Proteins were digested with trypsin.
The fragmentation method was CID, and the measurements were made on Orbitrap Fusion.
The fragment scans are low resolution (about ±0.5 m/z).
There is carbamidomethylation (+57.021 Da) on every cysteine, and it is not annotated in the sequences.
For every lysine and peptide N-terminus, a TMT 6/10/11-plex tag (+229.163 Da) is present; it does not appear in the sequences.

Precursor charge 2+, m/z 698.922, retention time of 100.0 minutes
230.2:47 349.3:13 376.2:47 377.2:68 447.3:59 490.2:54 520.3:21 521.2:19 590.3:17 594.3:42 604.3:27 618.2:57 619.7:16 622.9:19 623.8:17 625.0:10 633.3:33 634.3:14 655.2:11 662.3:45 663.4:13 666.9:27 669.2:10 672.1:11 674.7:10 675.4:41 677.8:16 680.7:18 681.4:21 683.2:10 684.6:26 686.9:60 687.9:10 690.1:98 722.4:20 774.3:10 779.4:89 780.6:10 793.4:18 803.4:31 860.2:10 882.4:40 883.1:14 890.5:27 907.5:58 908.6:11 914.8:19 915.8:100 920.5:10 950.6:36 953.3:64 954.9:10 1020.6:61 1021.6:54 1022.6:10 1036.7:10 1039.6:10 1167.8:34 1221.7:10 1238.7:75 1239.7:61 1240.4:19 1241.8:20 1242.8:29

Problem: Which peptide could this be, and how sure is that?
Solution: FLQGQFAK (very high)

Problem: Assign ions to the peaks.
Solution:
349.3 → a_1+
376.2 → y_1+
377.2 → b_1+
447.3 → y_2+
490.2 → b_2+
590.3 → a_3+
594.3 → y_3+
618.2 → b_3+
675.4 → b_4+
690.1 → p-H2O++
722.4 → y_4+
779.4 → y_5+
803.4 → b_5+
890.5 → y_6-NH3+
907.5 → y_6+
908.6 → y_6+ M+1
950.6 → b_6+
1020.6 → y_7+

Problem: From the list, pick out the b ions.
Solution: b1, b2, b3, b4, b5 and b6.

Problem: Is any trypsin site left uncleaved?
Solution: No missed sites.